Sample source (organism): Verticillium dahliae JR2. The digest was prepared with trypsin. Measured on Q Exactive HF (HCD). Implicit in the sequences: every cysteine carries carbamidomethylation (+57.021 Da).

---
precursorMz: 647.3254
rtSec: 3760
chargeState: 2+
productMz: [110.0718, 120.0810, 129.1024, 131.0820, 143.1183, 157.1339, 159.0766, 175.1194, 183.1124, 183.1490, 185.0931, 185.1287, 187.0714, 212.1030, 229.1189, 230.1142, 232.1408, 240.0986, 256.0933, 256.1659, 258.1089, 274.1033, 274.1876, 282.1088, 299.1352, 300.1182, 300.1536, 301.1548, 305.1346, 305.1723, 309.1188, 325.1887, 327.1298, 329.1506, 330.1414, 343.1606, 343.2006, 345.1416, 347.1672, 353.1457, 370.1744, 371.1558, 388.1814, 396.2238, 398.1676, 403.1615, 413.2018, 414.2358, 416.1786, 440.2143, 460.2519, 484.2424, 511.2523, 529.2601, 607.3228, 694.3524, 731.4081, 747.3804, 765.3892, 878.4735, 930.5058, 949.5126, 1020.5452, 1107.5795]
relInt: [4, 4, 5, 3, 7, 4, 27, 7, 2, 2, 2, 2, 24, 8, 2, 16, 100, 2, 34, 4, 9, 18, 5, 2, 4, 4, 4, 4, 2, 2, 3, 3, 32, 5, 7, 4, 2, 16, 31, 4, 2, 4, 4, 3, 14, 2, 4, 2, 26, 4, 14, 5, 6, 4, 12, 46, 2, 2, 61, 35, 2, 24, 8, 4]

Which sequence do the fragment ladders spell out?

Precursor neutral mass is 1292.636 Da (m/z 647.3254, charge state 2+).

y series, read from the C-terminus, beginning at water plus a proton (19.018):
y1 175.1194: +156.1016 = R
y2 232.1408: +57.0214 = G
y3 347.1672: +115.0264 = a gap consistent with D
y4 460.2519: +113.0847 = L/I
y5 607.3228: +147.0709 = F
y6 694.3524: +87.0296 = S
y7 765.3892: +71.0368 = A
y8 878.4735: +113.0843 = L/I
y9 949.5126: +71.0391 = A
y10 1020.5452: +71.0326 = A
y11 1107.5795: +87.0343 = S
Subtract the last y ion from the whole peptide (MH+): 186.06 = a gap, perhaps W, or A + D, or E + G

Series: b; read from: N-terminus; start: a proton (1.007):
b? 187.0714: +186.0641 = a gap, perhaps W, or A + D, or E + G
b? 274.1033: +87.0319 = S
b? 345.1416: +71.0383 = A
b? 416.1786: +71.0370 = A
b? 529.2601: +113.0815 = L/I

Combined: <gap 186.0641>SAALASFL<gap 115.0264>GR. These steps give only the mass of each gap. L stands for leucine or isoleucine, which have the same mass.

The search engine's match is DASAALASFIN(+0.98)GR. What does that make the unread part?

Gap 186.0641 -> DA (186.064)
Gap 115.0264 -> N(+0.98) (115.027)
The whole peptide comes to 1292.636 Da, against 1292.636 measured.

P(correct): 0.99
Fragment ions:
ion	m/z
F immonium	120.0810
AL-CO internal	157.1339
a2	159.0766
y1	175.1194
AL internal	185.1287
b2	187.0714
ASA-H2O internal	212.1030
IN(+0.98) internal	229.1189
ASA internal	230.1142
y2	232.1408
b3-H2O	256.0933
AAL internal	256.1659
b3	274.1033
b4-H2O	327.1298
y3-NH3	330.1414
SAAL internal	343.2006
b4	345.1416
y3	347.1672
a5	388.1814
b5-H2O	398.1676
b5	416.1786
y4	460.2519
b6-H2O	511.2523
b6	529.2601
y5	607.3228
y6	694.3524
y7-H2O	747.3804
y7	765.3892
y8	878.4735
y9	949.5126
y10	1020.5452
y11	1107.5795